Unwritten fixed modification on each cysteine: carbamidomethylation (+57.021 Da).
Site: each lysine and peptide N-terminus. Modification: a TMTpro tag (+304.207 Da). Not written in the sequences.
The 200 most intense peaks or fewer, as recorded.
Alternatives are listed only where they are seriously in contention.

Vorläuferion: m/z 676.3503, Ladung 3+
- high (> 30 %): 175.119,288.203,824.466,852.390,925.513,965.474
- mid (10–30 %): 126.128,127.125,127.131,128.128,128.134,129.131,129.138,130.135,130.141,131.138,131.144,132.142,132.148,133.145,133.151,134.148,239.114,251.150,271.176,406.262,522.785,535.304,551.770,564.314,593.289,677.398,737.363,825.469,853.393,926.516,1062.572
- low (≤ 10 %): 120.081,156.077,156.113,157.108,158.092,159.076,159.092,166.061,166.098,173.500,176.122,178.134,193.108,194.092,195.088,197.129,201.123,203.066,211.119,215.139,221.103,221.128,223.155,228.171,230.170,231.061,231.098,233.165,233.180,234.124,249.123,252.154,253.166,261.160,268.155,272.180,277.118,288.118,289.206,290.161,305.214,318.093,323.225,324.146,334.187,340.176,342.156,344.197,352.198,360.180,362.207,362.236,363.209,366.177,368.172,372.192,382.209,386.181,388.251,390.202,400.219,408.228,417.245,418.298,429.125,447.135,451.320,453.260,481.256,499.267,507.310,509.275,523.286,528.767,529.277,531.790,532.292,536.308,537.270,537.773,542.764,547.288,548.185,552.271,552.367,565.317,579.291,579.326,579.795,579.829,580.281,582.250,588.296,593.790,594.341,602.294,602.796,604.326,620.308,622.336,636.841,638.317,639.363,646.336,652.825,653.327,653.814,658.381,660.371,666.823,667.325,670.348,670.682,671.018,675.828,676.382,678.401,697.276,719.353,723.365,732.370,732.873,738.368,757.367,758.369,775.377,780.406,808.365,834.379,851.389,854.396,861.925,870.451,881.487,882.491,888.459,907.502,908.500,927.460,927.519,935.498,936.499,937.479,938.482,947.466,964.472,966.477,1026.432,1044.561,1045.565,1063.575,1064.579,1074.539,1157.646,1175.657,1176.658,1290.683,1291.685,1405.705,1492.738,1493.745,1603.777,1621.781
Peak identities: y1 = 175.119, y2 = 288.203, y3 = 417.245, y4 = 564.314, y6 = 824.466, y7 = 925.513, y8 = 1062.572, y8^2 = 531.790, y9 = 1175.657, y10 = 1290.683, y11 = 1405.705, y12 = 1492.738, y13 = 1621.781, b1 = 406.262, b2 = 535.304, b3 = 622.336, b4 = 737.363, b5 = 852.390, b6 = 965.474, b7^2 = 551.770, b8^2 = 602.294, b10^2 = 732.370, y1-H2O = 157.108, y1-NH3 = 158.092, y2-NH3 = 271.176, y3-NH3 = 400.219, y4-NH3 = 547.288, y5-NH3 = 660.371, y7-H2O = 907.502, y8-H2O = 1044.561, y8-H2O^2 = 522.785, y9-H2O = 1157.646, y9-H2O^2 = 579.326, y10-H2O^2 = 636.841, y13-H2O = 1603.777, b3-H2O = 604.326, b4-H2O = 719.353, b5-H2O = 834.379, b6-H2O = 947.466, b7-H2O^2 = 542.764, b8-H2O^2 = 593.289, b9-H2O^2 = 666.823, b10-H2O^2 = 723.365, a2 = 507.310, a3 = 594.341, a6 = 937.479, precursor-H2O^3 = 670.348, int. SD = 203.066, int. HT-CO = 211.119, int. HT-H2O = 221.103, int. TF-CO = 221.128, int. LH-CO = 223.155, int. DD = 231.061, int. FL-CO = 233.165, int. HT = 239.114, int. TF = 249.123, int. LH = 251.150, int. FL = 261.160, int. FE = 277.118, int. SDD = 318.093, int. LHT-H2O = 334.187, int. TFL-H2O = 344.197, int. LHT = 352.198, int. TFL = 362.207, int. DLH = 366.177, int. HTF-H2O = 368.172, int. LFE-H2O = 372.192, int. HTF = 386.181, int. LFE = 390.202, int. FLF = 408.228, int. ESDD = 447.135, int. LHTF = 499.267, int. TFLF = 509.275, int. FLFE = 537.270, imm. F = 120.081, whole tag = 305.214, tag reporter = 126.128, tag reporter = 127.125, tag reporter = 127.131, tag reporter = 128.128, tag reporter = 128.134, tag reporter = 129.131, tag reporter = 129.138, tag reporter = 130.135, tag reporter = 130.141, tag reporter = 131.138, tag reporter = 131.144, tag reporter = 132.142, tag reporter = 132.148, tag reporter = 133.145, tag reporter = 133.151, tag reporter = 134.148, y1 iso1 = 176.122, int. LH iso1 = 252.154, y2-NH3 iso1 = 272.180, y2 iso1 = 289.206, int. TFL iso1 = 363.209, y8-H2O^2 iso1 = 523.286, y8^2 iso1 = 532.292, b2 iso1 = 536.308, b7^2 iso1 = 552.271, y4 iso1 = 565.317, y9-H2O^2 iso1 = 579.829, b8-H2O^2 iso1 = 593.790, b8^2 iso1 = 602.796, b9-H2O^2 iso1 = 667.325, precursor-H2O^3 iso1 = 670.682, precursor-H2O^3 iso2 = 671.018, b10^2 iso1 = 732.873, b4 iso1 = 738.368, y6 iso1 = 825.469, b5 iso1 = 853.393, b5 iso2 = 854.396, y7-H2O iso1 = 908.500, y7 iso1 = 926.516, y7 iso2 = 927.519, a6 iso1 = 938.482, b6 iso1 = 966.477, y8-H2O iso1 = 1045.565, y8 iso1 = 1063.575, y8 iso2 = 1064.579, y9 iso1 = 1176.658, y10 iso1 = 1291.685, y12 iso1 = 1493.745
First choice: TESDDLHTFLFEIR
Confidence in the match: 99%
Elemental formula: C85[13C]7H140N20[15N]2O29 | Calculated mass: 2026.0332 Da | Precursor mass error: -2.0 ppm | Bonds covered: 12 of 13 | Source protein: Nucleoporin 214 (Nup214, D4ACK1) | Species: Rattus norvegicus | Neutral mass: 2026.029 Da | Residues the ladder does not order: F9-L10

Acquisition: The sample originates from Rattus norvegicus. Enzyme: trypsin. Acquisition: HCD on Orbitrap Fusion.